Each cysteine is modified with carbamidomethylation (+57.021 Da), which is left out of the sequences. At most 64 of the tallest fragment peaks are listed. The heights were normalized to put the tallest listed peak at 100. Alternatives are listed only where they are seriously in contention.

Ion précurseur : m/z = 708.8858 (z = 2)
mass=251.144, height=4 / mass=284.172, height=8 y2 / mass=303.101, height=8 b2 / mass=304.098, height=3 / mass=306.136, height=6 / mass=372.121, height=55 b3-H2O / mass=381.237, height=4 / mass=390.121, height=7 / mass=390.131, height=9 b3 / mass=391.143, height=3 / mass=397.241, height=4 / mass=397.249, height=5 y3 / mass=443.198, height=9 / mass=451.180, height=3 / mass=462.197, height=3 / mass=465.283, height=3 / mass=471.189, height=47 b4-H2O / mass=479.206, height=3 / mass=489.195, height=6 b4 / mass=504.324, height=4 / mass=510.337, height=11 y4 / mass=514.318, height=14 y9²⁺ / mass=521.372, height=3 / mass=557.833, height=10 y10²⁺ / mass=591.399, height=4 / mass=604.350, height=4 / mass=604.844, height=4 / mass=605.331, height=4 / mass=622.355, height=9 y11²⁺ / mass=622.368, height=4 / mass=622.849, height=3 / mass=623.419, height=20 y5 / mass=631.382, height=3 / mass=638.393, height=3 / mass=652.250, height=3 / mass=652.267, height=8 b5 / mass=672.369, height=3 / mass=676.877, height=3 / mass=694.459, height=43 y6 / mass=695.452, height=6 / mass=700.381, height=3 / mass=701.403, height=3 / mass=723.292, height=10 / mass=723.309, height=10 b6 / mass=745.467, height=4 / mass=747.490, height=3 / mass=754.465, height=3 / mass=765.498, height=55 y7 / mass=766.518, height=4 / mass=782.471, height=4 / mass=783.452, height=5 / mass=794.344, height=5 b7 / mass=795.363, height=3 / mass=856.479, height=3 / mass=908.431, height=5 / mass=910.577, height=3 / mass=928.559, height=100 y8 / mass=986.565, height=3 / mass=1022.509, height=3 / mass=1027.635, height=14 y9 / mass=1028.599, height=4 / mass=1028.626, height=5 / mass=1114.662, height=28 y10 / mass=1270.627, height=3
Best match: [+42.0106]-MESVYAALLLHK (99%)
Modified residues: acetylation on the N-terminus
Formula: C65H105N15O18S
Precursor mass error: +6.2 ppm
Share of listed intensity explained: 73%
Cleavages seen: 10 of 11
Order not fixed by the main ion series: H11-K12

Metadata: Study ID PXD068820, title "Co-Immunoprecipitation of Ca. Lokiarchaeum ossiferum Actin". organism=Candidatus Lokiarchaeum ossiferum. Recorded for this sample: material: formaldehyde-crosslinked cell lysate; treatment: IgG beads (control); extract: immunoprecipitation, on-bead digest. Proteins were subjected to digestion with trypsin. Acquisition instrument: timsTOF HT.